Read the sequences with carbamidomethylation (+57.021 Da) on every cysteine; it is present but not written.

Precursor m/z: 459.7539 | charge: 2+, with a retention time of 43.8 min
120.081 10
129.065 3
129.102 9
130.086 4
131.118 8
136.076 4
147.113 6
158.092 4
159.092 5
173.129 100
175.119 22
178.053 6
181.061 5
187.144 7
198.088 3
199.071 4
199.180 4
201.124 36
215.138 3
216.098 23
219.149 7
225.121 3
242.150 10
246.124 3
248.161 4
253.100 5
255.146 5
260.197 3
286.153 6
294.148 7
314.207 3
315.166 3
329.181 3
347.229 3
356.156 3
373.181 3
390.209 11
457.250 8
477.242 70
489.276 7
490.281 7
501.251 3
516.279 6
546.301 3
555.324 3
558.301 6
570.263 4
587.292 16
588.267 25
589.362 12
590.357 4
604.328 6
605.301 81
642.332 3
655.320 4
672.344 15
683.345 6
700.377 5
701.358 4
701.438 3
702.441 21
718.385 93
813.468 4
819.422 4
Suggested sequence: SLLQSSQR
Chance of being right: 99%
Monoisotopic mass: 917.4930 Da | Error: +0.2 ppm | Backbone bonds with an ion: 5 of 7 | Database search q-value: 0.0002 | Species: Homo sapiens | Neutral mass: 917.493 Da | Order taken from the database: S1-L2, S6-Q7
Peak assignments:
mz,ion
173.129,a2
718.385,y6
605.301,y5
477.242,y4
201.124,b2
216.098,internal QS
175.119,y1
587.292,y5-H2O
390.209,y3
242.150,internal LQ
294.148,y5-H2O++
286.153,y2-NH3
700.377,y6-H2O
701.358,y6-NH3
158.092,y1-NH3
373.181,y3-NH3
198.088,internal QS-H2O
329.181,internal LQS
314.207,b3

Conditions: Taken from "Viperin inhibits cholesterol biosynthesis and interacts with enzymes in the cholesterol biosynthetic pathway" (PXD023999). The specimen is from Homo sapiens. Sample conditions: strain: HEK293T; material: cells; genotype: 3x-FLAG-viperin overexpression; treatment: anti-FLAG pull-down; extract: anti-FLAG immunoprecipitation. The sample was digested using trypsin. Peptides were fragmented with HCD and the spectra were recorded on Orbitrap Fusion.